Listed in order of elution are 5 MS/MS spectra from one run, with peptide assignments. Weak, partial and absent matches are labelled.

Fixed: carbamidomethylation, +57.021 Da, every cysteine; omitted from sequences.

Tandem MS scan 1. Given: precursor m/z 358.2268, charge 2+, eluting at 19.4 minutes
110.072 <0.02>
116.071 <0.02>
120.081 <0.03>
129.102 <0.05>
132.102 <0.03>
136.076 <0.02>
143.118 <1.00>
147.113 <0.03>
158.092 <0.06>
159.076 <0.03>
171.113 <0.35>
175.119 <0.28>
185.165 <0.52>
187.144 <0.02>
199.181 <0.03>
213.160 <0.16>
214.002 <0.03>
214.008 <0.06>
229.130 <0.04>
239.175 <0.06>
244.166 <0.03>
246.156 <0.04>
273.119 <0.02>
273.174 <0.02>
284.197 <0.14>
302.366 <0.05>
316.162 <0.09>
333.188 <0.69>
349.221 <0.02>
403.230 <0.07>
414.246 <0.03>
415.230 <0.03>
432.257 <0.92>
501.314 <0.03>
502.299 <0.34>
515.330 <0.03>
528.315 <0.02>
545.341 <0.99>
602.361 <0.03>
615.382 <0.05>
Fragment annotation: 143.12 [a2] | 158.09 [y1-NH3] | 159.08 [internal SA] | 171.11 [b2] | 175.12 [y1] | 185.17 [internal LV-CO] | 213.16 [internal LV] | 229.13 [y2-NH3] | 246.16 [y2] | 273.17 [y5 2+] | 284.20 [b3] | 316.16 [y3-NH3] | 333.19 [y3] | 349.22 [prec-H2O 2+] | 414.25 [y4-H2O] | 415.23 [y4-NH3] | 432.26 [y4] | 528.32 [y5-NH3] | 545.34 [y5]
Sequence: GLLVSAR (fairly confident)
Protein: Uncharacterized transporter lpg1691 (lpg1691, P37034) | Residues: 305-311 | Organism: Legionella pneumophila | Precursor neutral mass: 714.439 Da

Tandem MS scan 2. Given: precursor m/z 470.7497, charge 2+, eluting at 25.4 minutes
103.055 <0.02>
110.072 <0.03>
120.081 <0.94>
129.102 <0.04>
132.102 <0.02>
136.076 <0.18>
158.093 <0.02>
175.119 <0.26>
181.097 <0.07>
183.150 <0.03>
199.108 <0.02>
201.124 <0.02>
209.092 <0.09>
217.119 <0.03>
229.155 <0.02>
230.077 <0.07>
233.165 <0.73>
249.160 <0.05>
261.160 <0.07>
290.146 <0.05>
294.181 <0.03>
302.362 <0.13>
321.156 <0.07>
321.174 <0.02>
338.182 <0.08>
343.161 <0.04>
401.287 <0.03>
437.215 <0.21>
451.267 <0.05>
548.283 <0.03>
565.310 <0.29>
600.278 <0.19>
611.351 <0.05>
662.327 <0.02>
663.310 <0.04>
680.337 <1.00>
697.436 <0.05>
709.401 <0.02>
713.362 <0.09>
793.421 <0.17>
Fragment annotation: 120.08 [F immonium] | 136.08 [Y immonium] | 158.09 [y1-NH3] | 175.12 [y1] | 343.16 [internal VEN] | 451.27 [y3] | 548.28 [y4-NH3] | 565.31 [y4] | 793.42 [y6]
Sequence: FVENYIR (leaning) / FVENIYR (doubtful)
Two adjacent residues could be the other way round.
Precursor neutral mass: 939.485 Da

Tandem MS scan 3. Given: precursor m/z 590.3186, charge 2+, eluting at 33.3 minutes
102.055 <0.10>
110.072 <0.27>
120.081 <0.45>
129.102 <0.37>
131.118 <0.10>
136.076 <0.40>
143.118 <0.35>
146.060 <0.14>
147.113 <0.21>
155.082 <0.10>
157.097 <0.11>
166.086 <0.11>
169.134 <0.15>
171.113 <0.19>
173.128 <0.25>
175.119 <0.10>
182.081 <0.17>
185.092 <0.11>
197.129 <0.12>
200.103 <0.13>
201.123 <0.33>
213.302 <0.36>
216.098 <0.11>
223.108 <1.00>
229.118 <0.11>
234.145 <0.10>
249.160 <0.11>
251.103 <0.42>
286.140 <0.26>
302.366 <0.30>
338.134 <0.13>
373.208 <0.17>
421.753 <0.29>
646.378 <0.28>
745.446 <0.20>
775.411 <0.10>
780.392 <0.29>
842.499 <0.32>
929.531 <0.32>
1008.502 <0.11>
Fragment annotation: 129.10 [y1-H2O] | 136.08 [Y immonium] | 147.11 [y1] | 223.11 [a2] | 234.15 [y2] | 251.10 [b2] | 286.14 [internal VAD] | 338.13 [b3] | 421.75 [y8 2+] | 646.38 [y6] | 745.45 [y7] | 842.50 [y8] | 929.53 [y9]
Sequence: SYSPVADLISK (fairly confident)
Protein: Ribonuclease HII (rnhB, Q5ZVR7) | Residues: 181-191 | Organism: Legionella pneumophila | Precursor neutral mass: 1178.623 Da

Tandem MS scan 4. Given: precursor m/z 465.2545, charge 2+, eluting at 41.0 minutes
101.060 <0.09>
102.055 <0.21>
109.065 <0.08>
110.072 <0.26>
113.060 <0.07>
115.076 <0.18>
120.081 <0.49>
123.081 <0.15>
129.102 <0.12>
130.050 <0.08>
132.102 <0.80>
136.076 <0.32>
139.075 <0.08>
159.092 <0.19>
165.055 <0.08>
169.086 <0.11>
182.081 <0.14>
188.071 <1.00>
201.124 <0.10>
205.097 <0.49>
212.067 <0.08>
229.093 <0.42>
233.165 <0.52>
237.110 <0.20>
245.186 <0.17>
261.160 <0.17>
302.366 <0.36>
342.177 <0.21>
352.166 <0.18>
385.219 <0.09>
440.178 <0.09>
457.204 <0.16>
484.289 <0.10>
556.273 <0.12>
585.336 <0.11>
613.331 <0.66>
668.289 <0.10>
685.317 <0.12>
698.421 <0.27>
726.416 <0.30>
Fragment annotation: nothing assigned
Sequence: no peptide assigned
Precursor neutral mass: 928.494 Da

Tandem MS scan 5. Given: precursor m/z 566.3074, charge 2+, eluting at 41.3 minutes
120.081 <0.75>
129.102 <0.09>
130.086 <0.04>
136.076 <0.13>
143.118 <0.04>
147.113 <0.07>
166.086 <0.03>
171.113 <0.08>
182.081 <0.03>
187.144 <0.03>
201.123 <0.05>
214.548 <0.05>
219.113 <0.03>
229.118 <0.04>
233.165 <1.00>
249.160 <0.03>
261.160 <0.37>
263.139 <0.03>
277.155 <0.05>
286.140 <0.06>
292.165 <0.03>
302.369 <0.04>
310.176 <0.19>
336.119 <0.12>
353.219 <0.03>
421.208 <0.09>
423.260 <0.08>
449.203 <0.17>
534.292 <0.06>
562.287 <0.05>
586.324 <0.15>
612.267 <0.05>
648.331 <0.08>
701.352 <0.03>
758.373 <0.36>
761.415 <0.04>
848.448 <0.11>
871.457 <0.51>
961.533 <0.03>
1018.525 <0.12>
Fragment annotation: 120.08 [F immonium] | 129.10 [y1-H2O] | 130.09 [y1-NH3] | 136.08 [Y immonium] | 143.12 [internal IG-CO] | 147.11 [y1] | 171.11 [internal IG] | 233.17 [a2] | 249.16 [internal YL-CO] | 261.16 [b2] | 277.16 [internal YL] | 286.14 [internal IGD] | 292.17 [y2-H2O] | 310.18 [y2] | 336.12 [internal GDY] | 423.26 [y3] | 449.20 [internal IGDY] | 586.32 [y4] | 701.35 [y5] | 758.37 [y6] | 871.46 [y7] | 1018.53 [y8]
Sequence: LFIGDYLYK (confident)
Precursor neutral mass: 1130.600 Da

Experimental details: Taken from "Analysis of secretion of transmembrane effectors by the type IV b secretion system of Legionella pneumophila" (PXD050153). In terms of species, the sample is from Legionella pneumophila. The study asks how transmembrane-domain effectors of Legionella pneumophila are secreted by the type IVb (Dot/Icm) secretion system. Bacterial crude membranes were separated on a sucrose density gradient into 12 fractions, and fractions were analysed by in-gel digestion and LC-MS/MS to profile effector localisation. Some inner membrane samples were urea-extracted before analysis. Sucrose gradient membrane fractionation into 12 fractions, optional 8 M urea extraction, SDS-PAGE, in-gel trypsin/chymotrypsin digestion; Easy-nLC 1200 reversed phase 57 or 87 min gradient, Q Exactive HF data-dependent HCD. For digestion, trypsin was used. These are HCD spectra.